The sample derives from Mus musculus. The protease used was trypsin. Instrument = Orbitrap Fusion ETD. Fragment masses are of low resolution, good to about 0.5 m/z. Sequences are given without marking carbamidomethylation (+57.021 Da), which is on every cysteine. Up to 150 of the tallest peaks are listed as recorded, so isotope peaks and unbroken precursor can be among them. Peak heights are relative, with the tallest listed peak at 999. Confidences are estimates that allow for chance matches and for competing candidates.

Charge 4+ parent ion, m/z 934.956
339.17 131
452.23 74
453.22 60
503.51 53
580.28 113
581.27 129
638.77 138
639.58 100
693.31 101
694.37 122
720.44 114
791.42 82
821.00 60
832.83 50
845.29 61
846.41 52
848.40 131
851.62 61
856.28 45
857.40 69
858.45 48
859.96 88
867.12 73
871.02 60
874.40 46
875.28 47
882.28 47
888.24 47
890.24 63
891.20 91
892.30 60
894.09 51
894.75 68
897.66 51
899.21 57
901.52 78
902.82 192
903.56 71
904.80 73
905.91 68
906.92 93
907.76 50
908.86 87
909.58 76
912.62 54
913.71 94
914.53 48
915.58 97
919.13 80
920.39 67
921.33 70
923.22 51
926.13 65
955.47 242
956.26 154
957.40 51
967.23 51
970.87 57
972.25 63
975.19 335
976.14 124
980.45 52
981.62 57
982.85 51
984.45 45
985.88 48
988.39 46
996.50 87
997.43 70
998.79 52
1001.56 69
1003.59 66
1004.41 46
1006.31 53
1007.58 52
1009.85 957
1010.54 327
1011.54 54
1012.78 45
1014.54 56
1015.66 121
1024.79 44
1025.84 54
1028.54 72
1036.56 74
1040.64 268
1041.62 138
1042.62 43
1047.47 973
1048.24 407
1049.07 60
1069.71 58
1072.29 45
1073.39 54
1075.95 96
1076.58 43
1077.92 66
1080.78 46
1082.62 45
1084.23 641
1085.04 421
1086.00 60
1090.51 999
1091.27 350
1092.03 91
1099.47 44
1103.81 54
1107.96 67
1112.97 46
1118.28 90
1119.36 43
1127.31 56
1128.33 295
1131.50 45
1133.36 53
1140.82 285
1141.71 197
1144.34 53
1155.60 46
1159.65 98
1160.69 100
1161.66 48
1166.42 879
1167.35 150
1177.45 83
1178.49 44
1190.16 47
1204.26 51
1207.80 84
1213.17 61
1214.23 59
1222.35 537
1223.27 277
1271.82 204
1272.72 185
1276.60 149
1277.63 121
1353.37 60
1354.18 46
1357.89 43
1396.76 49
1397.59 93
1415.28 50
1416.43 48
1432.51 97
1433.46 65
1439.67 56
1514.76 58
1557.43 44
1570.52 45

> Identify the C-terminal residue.
Lysine, K.

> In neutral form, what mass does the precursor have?
Mass (neutral) 3735.795 Da, computed as (m/z − 1.00728) × 4.

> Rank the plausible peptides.
QINLELYASYVYLSMSCYFDRDDVALKNFAK
Conf.: near certain, 99%
Alternative assignments: none

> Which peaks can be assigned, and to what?
339.17 b3-NH3, 580.28 b5-H2O, 581.27 b5-NH3, 693.31 b6-H2O, 694.37 b6-NH3 or y17+++, 720.44 y6, 791.42 y7, 848.40 y21+++, 874.40 b7, 902.82 y22+++, 955.47 y24+++, 975.19 y16++, 1009.85 y25+++ or b17-H2O++, 1040.64 y17++, 1047.47 y26+++, 1084.23 y18++, 1090.51 y27+++, 1140.82 y19++, 1177.45 b10-H2O, 1222.35 y20++, 1271.82 y21++, 1276.60 y11 or b11-H2O, 1432.51 y24++

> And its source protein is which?
Ferritin heavy chain (Fth1, P09528), residues 24 to 54.